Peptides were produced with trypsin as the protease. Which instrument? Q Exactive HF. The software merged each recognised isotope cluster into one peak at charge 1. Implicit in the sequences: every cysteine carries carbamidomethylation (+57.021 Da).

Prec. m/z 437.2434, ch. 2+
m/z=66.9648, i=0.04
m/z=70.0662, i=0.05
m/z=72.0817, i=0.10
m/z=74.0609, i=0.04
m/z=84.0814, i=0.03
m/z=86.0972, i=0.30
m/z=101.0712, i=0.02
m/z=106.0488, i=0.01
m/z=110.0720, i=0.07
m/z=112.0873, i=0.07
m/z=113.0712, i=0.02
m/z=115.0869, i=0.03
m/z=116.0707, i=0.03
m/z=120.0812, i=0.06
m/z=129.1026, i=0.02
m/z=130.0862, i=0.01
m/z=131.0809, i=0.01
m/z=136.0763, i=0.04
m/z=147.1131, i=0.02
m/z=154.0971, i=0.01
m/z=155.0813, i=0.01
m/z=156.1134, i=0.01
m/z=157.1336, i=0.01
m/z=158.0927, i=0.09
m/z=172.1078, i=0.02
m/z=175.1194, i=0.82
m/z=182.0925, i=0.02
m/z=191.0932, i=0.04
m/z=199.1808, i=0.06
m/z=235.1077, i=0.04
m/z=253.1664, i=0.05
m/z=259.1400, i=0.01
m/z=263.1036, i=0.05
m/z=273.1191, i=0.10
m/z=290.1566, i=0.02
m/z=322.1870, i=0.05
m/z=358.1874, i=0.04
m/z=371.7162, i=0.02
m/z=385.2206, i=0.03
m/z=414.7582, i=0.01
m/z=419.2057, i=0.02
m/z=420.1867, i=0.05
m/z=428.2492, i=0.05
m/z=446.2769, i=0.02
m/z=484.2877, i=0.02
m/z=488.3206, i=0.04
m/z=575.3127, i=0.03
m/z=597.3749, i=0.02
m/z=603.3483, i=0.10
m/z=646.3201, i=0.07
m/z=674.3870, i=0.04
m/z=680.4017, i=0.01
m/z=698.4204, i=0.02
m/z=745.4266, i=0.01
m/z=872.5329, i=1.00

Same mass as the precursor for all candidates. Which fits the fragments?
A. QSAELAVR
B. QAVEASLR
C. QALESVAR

Answer B: QAVEASLR. b and y ion matches: 2 for A, 5 for B and 3 for C.

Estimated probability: 98%
Matched peaks:
175.1194,y1
446.2769,y4
575.3127,y5
674.3870,y6
745.4266,y7
158.0927,y1-NH3
182.0925,b2-H2O
101.0712,a1
172.1078,a2
72.0817,V immonium
86.0972,L/I immonium
112.0873,R-NH3 immonium